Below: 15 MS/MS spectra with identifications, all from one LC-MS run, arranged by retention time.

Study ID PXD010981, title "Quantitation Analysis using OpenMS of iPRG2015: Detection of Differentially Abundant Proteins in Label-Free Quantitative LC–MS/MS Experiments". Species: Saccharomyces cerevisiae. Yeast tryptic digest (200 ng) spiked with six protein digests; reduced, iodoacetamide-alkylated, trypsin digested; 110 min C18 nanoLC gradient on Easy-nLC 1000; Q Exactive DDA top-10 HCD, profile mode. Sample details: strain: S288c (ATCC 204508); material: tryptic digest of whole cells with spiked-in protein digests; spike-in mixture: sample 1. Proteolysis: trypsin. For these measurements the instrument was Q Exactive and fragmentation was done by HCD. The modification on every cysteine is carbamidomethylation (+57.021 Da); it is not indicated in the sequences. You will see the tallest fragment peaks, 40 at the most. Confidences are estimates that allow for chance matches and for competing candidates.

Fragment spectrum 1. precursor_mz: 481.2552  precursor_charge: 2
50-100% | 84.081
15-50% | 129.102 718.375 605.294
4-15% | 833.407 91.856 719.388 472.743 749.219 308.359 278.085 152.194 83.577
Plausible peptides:
1. KDLSTNQR (prob. 90%)
Peaks accounted for: 605.294 is y5, 718.375 is y6 +L, 833.407 is y7 +D, 472.743 is parent-NH3²⁺, 84.081 is immonium K-NH3

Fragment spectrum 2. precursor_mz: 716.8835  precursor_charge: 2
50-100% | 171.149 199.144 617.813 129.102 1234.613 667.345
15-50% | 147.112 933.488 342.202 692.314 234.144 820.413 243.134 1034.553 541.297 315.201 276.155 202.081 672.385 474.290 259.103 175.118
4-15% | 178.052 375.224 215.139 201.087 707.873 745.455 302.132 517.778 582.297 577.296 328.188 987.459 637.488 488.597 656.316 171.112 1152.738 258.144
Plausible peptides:
1. VVAETLKDNTQSK (prob. 99%)
Peaks accounted for: 147.112 is y1 +K, 234.144 is y2 +S, 577.296 is y5 +NTQ, 692.314 is y6 +D, 820.413 is y7 +K, 933.488 is y8 +L, 1034.553 is y9 +T, 517.778 is y9²⁺, 582.297 is y10²⁺ +E, 1234.613 is y11 +A, 617.813 is y11²⁺, 667.345 is y12²⁺ +V, 199.144 is b2 +VV, 129.102 is y1-H2O, 171.149 is a2, 707.873 is parent-H2O²⁺, 171.112 is int. VA, 201.087 is int. AE, 215.139 is int. TL, 302.132 is int. AET

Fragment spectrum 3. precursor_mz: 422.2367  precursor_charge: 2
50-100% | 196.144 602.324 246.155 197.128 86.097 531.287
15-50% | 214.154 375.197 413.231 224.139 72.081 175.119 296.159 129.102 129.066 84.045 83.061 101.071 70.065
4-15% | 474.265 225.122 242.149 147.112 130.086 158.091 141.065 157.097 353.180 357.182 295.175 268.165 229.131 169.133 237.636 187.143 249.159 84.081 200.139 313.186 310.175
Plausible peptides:
1. QLAGVEAR (prob. 99%)
Peaks accounted for: 175.119 is y1 +R, 246.155 is y2 +A, 375.197 is y3 +E, 474.265 is y4 +V, 237.636 is y4²⁺, 531.287 is y5 +G, 602.324 is y6 +A, 242.149 is b2 +QL, 313.186 is b3 +A, 158.091 is y1-NH3, 229.131 is y2-NH3, 224.139 is b2-H2O, 225.122 is b2-NH3, 295.175 is b3-H2O, 296.159 is b3-NH3, 353.180 is b4-NH3, 101.071 is a1, 214.154 is a2, 413.231 is parent-H2O²⁺, 129.066 is int. AG, 129.102 is int. GV-CO, 157.097 is int. GV, 72.081 is immonium V, 84.045 is immonium E-H2O, 86.097 is immonium L/I

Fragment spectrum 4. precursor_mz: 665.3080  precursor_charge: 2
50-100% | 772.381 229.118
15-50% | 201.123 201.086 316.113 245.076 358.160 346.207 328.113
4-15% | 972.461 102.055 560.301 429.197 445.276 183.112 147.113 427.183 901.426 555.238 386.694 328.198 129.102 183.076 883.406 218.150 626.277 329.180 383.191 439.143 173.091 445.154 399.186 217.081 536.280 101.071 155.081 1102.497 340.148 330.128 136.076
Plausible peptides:
1. LDEAEPDDVQAK (prob. 99%)
Peaks accounted for: 147.113 is y1 +K, 218.150 is y2 +A, 346.207 is y3 +Q, 445.276 is y4 +V, 560.301 is y5 +D, 772.381 is y7 +PD, 386.694 is y7²⁺, 901.426 is y8 +E, 972.461 is y9 +A, 229.118 is b2 +LD, 358.160 is b3 +E, 429.197 is b4 +A, 129.102 is y1-H2O, 328.198 is y3-H2O, 329.180 is y3-NH3, 883.406 is y8-H2O, 340.148 is b3-H2O, 201.123 is a2, 173.091 is int. EA-CO, 183.076 is int. EA-H2O, 201.086 is int. EA, 217.081 is int. DE-CO, 245.076 is int. DE, 316.113 is int. DEA, 328.113 is int. PDD, 330.128 is int. EAE, 427.183 is int. EAEP, 445.154 is int. DEAE, 555.238 is int. PDDVQ, 626.277 is int. PDDVQA, 101.071 is immonium Q, 102.055 is immonium E

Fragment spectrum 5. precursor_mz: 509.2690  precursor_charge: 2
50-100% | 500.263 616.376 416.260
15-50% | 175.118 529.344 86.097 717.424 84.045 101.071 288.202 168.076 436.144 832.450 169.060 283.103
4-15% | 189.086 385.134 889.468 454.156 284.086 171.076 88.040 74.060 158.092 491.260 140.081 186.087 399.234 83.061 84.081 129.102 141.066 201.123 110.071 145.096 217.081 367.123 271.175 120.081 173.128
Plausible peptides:
1. QGDTSIQIR (prob. 99%)
Peaks accounted for: 175.118 is y1 +R, 288.202 is y2 +I, 416.260 is y3 +Q, 529.344 is y4 +I, 616.376 is y5 +S, 717.424 is y6 +T, 832.450 is y7 +D, 889.468 is y8 +G, 186.087 is b2 +QG, 271.175 is y2-NH3, 399.234 is y3-NH3, 168.076 is b2-H2O, 169.060 is b2-NH3, 283.103 is b3-H2O, 284.086 is b3-NH3, 385.134 is b4-NH3, 101.071 is a1, 158.092 is a2, 500.263 is parent-H2O²⁺, 171.076 is int. TS-H2O, 173.128 is int. SI-CO, 189.086 is int. TS, 201.123 is int. SI, 217.081 is int. DT, 74.060 is immonium T, 84.045 is immonium Q-NH3, 86.097 is immonium L/I, 88.040 is immonium D

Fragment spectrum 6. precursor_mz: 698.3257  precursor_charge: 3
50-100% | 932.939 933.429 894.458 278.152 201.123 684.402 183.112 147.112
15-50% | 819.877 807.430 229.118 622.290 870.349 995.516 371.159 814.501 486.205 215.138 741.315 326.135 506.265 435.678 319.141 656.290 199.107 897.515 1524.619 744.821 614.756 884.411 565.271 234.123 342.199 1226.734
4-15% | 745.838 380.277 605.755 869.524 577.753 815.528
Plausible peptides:
1. LDPEQRDDETSSTLEVMK (prob. 99%)
Peaks accounted for: 147.112 is y1 +K, 278.152 is y2 +M, 506.265 is y4 +EV, 807.430 is y7 +STL, 894.458 is y8 +S, 995.516 is y9 +T, 819.877 is y14²⁺, 884.411 is y15²⁺ +E, 932.939 is y16²⁺ +P, 622.290 is y16³⁺, 229.118 is b2 +LD, 565.271 is b5-H2O, 201.123 is a2, 215.138 is int. TL, 342.199 is int. LEV, 741.315 is int. PEQRDD

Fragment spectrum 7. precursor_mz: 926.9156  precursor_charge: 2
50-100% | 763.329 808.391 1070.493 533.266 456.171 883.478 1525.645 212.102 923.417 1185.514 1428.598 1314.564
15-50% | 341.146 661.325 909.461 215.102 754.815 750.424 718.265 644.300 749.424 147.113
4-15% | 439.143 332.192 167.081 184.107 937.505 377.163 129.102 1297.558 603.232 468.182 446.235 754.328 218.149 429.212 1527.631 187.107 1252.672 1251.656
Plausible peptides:
1. VDIPNEDFDFQSNNAK (prob. 99%)
Peaks accounted for: 147.113 is y1 +K, 218.149 is y2 +A, 332.192 is y3 +N, 446.235 is y4 +N, 533.266 is y5 +S, 661.325 is y6 +Q, 808.391 is y7 +F, 923.417 is y8 +D, 1070.493 is y9 +F, 1185.514 is y10 +D, 1314.564 is y11 +E, 1428.598 is y12 +N, 1525.645 is y13 +P, 763.329 is y13²⁺, 215.102 is b2 +VD, 129.102 is y1-H2O, 429.212 is y4-NH3, 644.300 is y6-NH3, 754.328 is y13-H2O²⁺, 754.815 is y13-NH3²⁺, 187.107 is a2, 184.107 is int. PN-CO, 212.102 is int. PN, 341.146 is int. PNE, 456.171 is int. PNED, 718.265 is int. PNEDFD

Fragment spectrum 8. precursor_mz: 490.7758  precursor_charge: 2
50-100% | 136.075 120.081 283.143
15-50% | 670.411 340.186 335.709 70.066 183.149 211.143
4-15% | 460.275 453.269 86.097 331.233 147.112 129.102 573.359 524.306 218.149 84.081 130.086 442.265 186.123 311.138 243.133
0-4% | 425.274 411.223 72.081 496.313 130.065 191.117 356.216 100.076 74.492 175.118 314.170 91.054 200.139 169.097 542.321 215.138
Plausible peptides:
1. FYPIELAK (prob. 99%)
Peaks accounted for: 147.112 is y1 +K, 218.149 is y2 +A, 331.233 is y3 +L, 460.275 is y4 +E, 573.359 is y5 +I, 670.411 is y6 +P, 335.709 is y6²⁺, 311.138 is b2 +FY, 129.102 is y1-H2O, 130.086 is y1-NH3, 200.139 is y2-H2O, 442.265 is y4-H2O, 283.143 is a2, 183.149 is int. PI-CO, 211.143 is int. PI, 215.138 is int. IE-CO, 243.133 is int. IE, 314.170 is int. ELA, 340.186 is int. PIE, 356.216 is int. IEL, 453.269 is int. PIEL, 524.306 is int. PIELA, 70.066 is immonium P, 84.081 is immonium K-NH3, 86.097 is immonium L/I, 120.081 is immonium F, 136.075 is immonium Y

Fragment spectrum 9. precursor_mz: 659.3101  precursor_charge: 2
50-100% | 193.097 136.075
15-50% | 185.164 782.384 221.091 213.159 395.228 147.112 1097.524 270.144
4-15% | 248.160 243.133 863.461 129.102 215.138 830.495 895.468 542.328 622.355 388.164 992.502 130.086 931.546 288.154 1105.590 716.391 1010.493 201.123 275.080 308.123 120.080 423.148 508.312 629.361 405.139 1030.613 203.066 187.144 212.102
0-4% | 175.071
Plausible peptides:
1. GYSDICNIFTK (prob. 99%)
Peaks accounted for: 147.112 is y1 +K, 248.160 is y2 +T, 395.228 is y3 +F, 508.312 is y4 +I, 622.355 is y5 +N, 782.384 is y6 +C, 895.468 is y7 +I, 1010.493 is y8 +D, 1097.524 is y9 +S, 221.091 is b2 +GY, 308.123 is b3 +S, 423.148 is b4 +D, 129.102 is y1-H2O, 130.086 is y1-NH3, 405.139 is b4-H2O, 193.097 is a2, 175.071 is int. SD-CO, 203.066 is int. SD, 275.080 is int. CN, 388.164 is int. ICN, 120.080 is immonium F, 136.075 is immonium Y

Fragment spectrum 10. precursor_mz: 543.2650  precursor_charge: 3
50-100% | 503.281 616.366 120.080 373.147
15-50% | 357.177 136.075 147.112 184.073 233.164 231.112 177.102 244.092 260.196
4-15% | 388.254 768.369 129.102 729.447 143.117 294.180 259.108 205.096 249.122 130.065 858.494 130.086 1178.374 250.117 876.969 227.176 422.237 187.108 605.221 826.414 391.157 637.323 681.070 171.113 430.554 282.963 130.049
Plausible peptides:
1. EFNYSEELIDQLK (prob. 99%)
Peaks accounted for: 147.112 is y1 +K, 260.196 is y2 +L, 388.254 is y3 +Q, 503.281 is y4 +D, 616.366 is y5 +I, 729.447 is y6 +L, 858.494 is y7 +E, 391.157 is b3 +EFN, 129.102 is y1-H2O, 130.086 is y1-NH3, 259.108 is b2-H2O, 373.147 is b3-H2O, 249.122 is a2, 227.176 is int. LI, 244.092 is int. DQ, 357.177 is int. IDQ, 120.080 is immonium F, 136.075 is immonium Y

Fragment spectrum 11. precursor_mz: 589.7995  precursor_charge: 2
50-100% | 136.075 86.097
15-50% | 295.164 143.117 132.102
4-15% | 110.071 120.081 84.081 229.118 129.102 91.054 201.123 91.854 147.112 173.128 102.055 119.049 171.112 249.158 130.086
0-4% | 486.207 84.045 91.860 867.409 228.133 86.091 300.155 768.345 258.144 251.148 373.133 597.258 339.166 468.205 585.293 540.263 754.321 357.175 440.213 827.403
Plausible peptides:
1. VEENLEGLYL (prob. 90%)
Peaks accounted for: 132.102 is y1 +L, 295.164 is y2 +Y, 229.118 is b2 +VE, 585.293 is b5 +ENL, 754.321 is b7-NH3, 867.409 is b8-NH3, 201.123 is a2, 143.117 is int. GL-CO, 171.112 is int. GL, 228.133 is int. NL, 300.155 is int. LEG, 339.166 is int. ENL-H2O, 357.175 is int. ENL, 373.133 is int. EEN, 84.045 is immonium E-H2O, 86.097 is immonium L/I, 102.055 is immonium E, 136.075 is immonium Y

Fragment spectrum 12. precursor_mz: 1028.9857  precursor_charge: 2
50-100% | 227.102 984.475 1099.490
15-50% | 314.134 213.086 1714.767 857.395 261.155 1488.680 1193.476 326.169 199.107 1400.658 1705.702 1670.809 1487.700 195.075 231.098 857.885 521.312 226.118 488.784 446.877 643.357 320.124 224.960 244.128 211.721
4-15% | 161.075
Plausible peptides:
1. ETLPESTSLDSFNDFLNK (prob. 90%)
Peaks accounted for: 261.155 is y2 +NK, 521.312 is y4 +FL, 984.475 is y8, 1099.490 is y9 +D, 1400.658 is y12 +TSL, 1487.700 is y13 +S, 857.395 is y15²⁺ +PE, 231.098 is b2 +ET, 244.128 is y2-NH3, 213.086 is b2-H2O, 326.169 is b3-H2O, 199.107 is int. PE-CO, 227.102 is int. PE, 314.134 is int. PES

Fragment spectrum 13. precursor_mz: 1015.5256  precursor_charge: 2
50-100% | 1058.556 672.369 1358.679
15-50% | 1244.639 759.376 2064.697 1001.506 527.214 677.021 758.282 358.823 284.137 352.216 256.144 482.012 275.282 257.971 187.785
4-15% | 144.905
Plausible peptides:
1. RYNLPDTVVWNPWIEK (prob. 90%)
Peaks accounted for: 672.369 is y5, 759.376 is b6, 1058.556 is b9 +TVV, 1244.639 is b10 +W, 1358.679 is b11 +N, 256.144 is int. PW-CO, 284.137 is int. PW

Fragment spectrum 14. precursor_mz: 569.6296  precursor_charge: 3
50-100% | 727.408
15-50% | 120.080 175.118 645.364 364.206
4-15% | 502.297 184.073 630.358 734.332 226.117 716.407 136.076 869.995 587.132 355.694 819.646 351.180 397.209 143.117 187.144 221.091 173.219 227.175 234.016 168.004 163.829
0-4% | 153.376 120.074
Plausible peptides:
1. VEGIGYDFVPQVLDR (prob. 90%)
Peaks accounted for: 175.118 is y1 +R, 502.297 is y4 +VLD, 630.358 is y5 +Q, 727.408 is y6 +P, 364.206 is y6²⁺, 734.332 is b7, 355.694 is y6-NH3²⁺, 221.091 is int. GY, 226.117 is int. PQ, 120.080 is immonium F, 136.076 is immonium Y

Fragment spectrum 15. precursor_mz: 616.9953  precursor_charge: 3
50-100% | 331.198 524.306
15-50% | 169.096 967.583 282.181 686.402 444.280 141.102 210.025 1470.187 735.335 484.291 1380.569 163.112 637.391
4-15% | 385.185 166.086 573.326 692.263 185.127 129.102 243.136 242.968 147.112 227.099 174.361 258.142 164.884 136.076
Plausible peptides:
1. VDSFTNAFPAILEIPSK (prob. 90%)
Peaks accounted for: 147.112 is y1 +K, 331.198 is y3 +PS, 444.280 is y4 +I, 573.326 is y5 +E, 686.402 is y6 +L, 967.583 is y9 +PAI, 484.291 is y9²⁺, 735.335 is b7, 129.102 is y1-H2O, 282.181 is int. PAI, 524.306 is int. PAILE, 637.391 is int. PAILEI